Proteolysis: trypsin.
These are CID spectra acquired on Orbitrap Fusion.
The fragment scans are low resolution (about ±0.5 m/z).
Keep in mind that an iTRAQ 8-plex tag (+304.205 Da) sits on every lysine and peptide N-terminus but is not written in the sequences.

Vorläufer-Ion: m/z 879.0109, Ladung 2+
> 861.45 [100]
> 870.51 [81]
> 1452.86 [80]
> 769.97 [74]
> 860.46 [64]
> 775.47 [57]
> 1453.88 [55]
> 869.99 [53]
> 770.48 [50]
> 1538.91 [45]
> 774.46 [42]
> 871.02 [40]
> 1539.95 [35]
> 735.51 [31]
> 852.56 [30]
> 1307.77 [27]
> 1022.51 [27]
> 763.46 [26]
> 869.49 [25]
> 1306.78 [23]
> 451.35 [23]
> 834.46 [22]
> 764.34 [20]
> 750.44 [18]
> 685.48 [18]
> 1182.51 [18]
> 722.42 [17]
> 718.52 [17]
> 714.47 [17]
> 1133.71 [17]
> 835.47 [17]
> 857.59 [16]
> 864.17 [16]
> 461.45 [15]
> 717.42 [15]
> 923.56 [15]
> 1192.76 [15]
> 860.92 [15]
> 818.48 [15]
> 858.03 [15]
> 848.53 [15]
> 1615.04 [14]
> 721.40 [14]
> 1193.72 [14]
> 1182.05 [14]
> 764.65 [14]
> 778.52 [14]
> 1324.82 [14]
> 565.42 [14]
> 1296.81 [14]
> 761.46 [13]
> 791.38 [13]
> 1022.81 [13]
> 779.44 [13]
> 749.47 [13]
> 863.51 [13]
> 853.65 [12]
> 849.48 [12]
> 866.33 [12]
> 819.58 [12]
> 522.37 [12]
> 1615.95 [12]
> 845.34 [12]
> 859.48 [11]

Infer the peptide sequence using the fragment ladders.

For precursor m/z 879.0109 and charge 2+: neutral mass 1756.007 Da.

For the y series, read from the C-terminus and start from water plus a proton (19.018):
y1 451.35: +432.33 = K(+304.21)
y2 565.42: +114.07 = N
y4 735.51: +170.09 = tentatively A + V, or G + L/I, order unknown
y? 1133.71: +398.20 = an unread stretch
y? 1296.81: +163.10 = Y
Subtracting the last y ion from MH+: 460.20 = R with the terminal +304.21

b series read N-terminus first; origin at a proton (1.007):
b1 461.45: +460.44 = R with the terminal +304.21
b3 721.40: +259.95 = tentatively E + M, or F + L/I, or L/I + M(+15.99), or P + Y, order unknown
b4 852.56: +131.16 = M
b5 923.56: +71.00 = A
b6 1022.51: +98.95 = V
b8 1192.76: +170.25 = tentatively A + V, or G + L/I, order unknown
b9 1306.78: +114.02 = N
Last b -> MH+ - H2O (whole peptide): 432.22 = K(+304.21)

Given the precursor mass, the b ion at 721.40 and the y ion at 1133.71 break bonds that are 97.09 apart: P

Combined: RYPMAV{170.25}NK. These steps give only the mass of each gap.

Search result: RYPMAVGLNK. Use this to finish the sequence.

170.25: GL, 170.106 by calculation
Calculated mass 1756.028 Da; observed 1756.007 Da.

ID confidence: 99%
Peak labels:
m/z 870.51: parent-H2O++
m/z 735.51: y4
m/z 852.56: b4
m/z 1022.51: b6
m/z 1306.78: b9
m/z 451.35: y1
m/z 834.46: b4-H2O
m/z 718.52: y4-NH3
m/z 1133.71: y8
m/z 461.45: b1
m/z 717.42: y4-H2O
m/z 923.56: b5
m/z 1192.76: b8
m/z 721.40: b3
m/z 1193.72: b8 13C
m/z 565.42: y2
m/z 1296.81: y9
m/z 853.65: b4 13C